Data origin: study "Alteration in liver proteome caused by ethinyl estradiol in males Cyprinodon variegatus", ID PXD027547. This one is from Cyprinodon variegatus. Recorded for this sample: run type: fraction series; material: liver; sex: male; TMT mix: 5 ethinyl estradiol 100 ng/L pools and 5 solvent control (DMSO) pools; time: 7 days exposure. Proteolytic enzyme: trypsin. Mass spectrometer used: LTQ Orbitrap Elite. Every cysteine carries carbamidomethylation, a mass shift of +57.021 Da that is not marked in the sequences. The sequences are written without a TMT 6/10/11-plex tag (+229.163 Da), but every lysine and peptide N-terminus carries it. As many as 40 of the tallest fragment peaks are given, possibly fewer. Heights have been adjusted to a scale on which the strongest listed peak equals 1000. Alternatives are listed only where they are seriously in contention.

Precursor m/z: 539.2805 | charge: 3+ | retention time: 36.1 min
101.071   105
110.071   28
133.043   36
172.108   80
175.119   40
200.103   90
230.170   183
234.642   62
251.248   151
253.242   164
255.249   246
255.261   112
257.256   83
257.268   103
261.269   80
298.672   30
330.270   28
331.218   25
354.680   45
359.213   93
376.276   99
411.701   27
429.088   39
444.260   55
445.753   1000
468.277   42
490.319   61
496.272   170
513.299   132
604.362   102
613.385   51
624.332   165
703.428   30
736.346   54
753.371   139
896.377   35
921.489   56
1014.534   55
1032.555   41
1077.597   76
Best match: EHQECVNNK
Confidence in the match: very strong, 99%
Error: +0.4 ppm | Intensity explained: 32% | Bonds covered: 8 of 8 | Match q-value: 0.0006 | Taxon: Cyprinodon variegatus | Precursor neutral mass: 1614.820 Da
Assigned peaks: {"Q immonium": 101.071, "H immonium": 110.071, "C(cam) immonium": 133.043, "whole tag": 230.170, "a(1)": 331.218, "b(1)": 359.213, "y(1)": 376.276, "a(2)": 468.277, "y(2)": 490.319, "b(2)": 496.272, "y(3)": 604.362, "b(3)": 624.332, "y(4)": 703.428, "b(4)-NH3": 736.346, "b(4)": 753.371, "b(5)-NH3": 896.377}